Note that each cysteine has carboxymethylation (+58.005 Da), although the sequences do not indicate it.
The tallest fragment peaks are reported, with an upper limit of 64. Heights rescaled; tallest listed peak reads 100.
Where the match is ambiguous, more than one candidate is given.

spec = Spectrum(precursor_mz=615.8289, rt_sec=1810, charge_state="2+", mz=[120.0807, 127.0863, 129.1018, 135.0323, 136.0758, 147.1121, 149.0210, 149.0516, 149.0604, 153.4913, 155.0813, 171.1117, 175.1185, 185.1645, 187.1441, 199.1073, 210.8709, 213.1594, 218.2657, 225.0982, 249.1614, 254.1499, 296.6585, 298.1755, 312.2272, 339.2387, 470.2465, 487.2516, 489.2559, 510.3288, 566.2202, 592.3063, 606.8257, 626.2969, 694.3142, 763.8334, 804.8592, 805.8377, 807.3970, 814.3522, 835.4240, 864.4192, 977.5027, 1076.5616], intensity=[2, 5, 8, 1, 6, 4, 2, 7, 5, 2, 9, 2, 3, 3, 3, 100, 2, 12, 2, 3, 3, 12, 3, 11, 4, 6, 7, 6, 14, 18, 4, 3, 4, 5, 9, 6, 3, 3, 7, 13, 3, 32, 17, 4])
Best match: GPVLGLKECTR
Confidence: 99%
Calculated mass: 1229.6438 Da
Bond coverage: 7 of 10
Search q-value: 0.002
Protein's organism: Homo sapiens
Cleavage: one end was not made by the enzyme
Labelled peaks: 127.0863 a2+, 155.0813 b2+, 175.1185 y1+, 254.1499 b3+, 489.2559 y8++, 566.2202 y4+, 606.8257 p-H2O++, 694.3142 y5+, 807.3970 y6+, 864.4192 y7+, 977.5027 y8+, 1076.5616 y9+

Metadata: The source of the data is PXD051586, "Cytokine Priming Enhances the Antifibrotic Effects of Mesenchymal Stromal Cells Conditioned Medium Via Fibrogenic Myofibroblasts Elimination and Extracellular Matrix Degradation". Derived from Homo sapiens. Sample details: strain: adipose-derived mesenchymal stromal cells; material: conditioned medium; treatment: none (resting); extract: proteins retained on 3 kDa filter. The proteins underwent trypsin digestion. Recorded on Orbitrap Fusion.